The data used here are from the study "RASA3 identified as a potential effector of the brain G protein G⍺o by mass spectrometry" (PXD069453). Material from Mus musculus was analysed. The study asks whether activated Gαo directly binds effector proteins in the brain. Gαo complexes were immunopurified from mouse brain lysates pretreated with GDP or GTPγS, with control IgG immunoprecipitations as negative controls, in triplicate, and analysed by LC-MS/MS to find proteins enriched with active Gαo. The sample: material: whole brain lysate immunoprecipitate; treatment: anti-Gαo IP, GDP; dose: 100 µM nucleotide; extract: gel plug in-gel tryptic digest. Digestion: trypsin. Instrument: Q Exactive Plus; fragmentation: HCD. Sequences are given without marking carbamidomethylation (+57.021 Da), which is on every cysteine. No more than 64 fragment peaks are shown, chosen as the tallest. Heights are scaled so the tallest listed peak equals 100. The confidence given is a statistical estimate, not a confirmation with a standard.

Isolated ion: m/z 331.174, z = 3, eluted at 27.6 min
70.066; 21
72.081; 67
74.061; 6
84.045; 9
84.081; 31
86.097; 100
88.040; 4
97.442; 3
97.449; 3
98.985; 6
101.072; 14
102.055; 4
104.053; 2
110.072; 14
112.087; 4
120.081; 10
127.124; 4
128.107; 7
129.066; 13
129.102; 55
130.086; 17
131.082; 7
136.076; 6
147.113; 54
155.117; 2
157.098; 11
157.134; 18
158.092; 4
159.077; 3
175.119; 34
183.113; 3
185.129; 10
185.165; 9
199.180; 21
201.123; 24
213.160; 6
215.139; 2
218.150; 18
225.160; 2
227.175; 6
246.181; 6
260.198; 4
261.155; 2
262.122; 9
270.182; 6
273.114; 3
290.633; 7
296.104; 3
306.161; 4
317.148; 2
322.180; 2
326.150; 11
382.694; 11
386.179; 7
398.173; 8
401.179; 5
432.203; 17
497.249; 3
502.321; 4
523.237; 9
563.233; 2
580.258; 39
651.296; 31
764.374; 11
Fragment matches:
86.097	L/I immonium
72.081	V immonium
129.102	internal GV-CO
580.258	y5
175.119	y1
651.296	y6
157.134	internal LA-CO
101.072	a2
110.072	H immonium
129.066	b2
157.098	internal GV
382.694	y7++
764.374	y7
326.150	y6++
185.129	internal LA
185.165	internal VL-CO
523.237	y4
262.122	y4++
290.633	y5++
386.179	y3
270.182	internal GVL
213.160	internal VL
112.087	R-NH3 immonium
158.092	y1-NH3
563.233	y5-NH3
317.148	y6-H2O++
Rank 1: AGVLAGHD[Dehydrated]NR
Estimated probability: 85%
Mods: dehydration on D8
Molecular formula: C41H66N16O13
Explained intensity: 60%
Bond coverage: 7 of 9
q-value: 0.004